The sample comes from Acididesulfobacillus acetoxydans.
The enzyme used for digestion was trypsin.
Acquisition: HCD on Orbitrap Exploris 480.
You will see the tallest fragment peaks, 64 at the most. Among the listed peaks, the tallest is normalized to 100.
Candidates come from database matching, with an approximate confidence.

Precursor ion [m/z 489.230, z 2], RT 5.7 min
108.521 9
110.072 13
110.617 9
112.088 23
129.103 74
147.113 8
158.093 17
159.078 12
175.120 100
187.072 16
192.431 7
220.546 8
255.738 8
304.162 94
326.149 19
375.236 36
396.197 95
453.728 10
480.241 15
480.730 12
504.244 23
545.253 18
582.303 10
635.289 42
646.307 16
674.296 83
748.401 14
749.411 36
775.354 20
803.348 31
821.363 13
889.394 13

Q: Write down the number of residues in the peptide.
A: It contains 8 residues.

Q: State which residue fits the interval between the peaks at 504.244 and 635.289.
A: The difference is 131.045, which corresponds to methionine (M), residue mass 131.040.

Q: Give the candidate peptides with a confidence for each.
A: ADRMAEER - almost certain

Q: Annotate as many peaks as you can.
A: 175.120 [y1] | 304.162 [y2] | 504.244 [y4] | 635.289 [y5] | 396.197 [y6++] | 187.072 [b2] | 545.253 [b5] | 674.296 [b6] | 158.093 [y1-NH3] | 889.394 [y7-NH3] | 326.149 [b3-NH3] | 159.078 [a2] | 112.088 [imm(R-NH3)]

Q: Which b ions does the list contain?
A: b2, b5 and b6.

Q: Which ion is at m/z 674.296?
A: Peak at m/z 674.296, assigned b6: the first 6 residues (ADRMAE), charge 1+.

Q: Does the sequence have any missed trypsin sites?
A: 1 in total, after R3.